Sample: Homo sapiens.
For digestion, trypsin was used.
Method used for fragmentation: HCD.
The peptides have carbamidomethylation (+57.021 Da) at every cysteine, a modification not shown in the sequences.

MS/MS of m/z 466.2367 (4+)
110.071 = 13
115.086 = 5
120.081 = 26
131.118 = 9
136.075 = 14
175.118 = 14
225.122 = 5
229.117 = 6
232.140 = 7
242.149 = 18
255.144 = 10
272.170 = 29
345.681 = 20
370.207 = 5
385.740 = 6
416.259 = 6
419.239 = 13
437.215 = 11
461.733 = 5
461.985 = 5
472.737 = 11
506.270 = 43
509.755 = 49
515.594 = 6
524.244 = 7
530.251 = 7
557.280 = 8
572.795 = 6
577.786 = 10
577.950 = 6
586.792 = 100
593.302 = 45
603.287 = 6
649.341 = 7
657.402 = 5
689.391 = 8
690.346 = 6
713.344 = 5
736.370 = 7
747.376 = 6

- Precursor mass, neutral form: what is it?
  Computed: 1860.918 Da. Method: (m/z − 1.00728) × 4.

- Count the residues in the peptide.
  18 residues.

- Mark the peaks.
  y1 = 175.118, y2 = 272.170, y3 = 419.239, y4 = 506.270, y5 = 593.302, y6(2+) = 345.681, y7 = 747.376, b2 = 229.117, b4 = 437.215, b5 = 524.244, b10(2+) = 509.755, b12(2+) = 586.792, y2-17 = 255.144, b6-18 = 603.287, b12-18(2+) = 577.786, b15-18(2+) = 713.344, prec-18(4+) = 461.733, immonium H = 110.071, immonium F = 120.081, prec-18(4+) iso1 = 461.985

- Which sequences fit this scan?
  LDAHSPRPSGPGPSSFPR [secure, 99%]

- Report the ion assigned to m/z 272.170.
  The signal at m/z 272.170 is annotated y2: the last 2 residues (PR), charge 1+.

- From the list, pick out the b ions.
  b2, b4, b5, b10 and b12.

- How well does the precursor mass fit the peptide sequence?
  m/z (calc) = 466.2380; error = -2.9 ppm.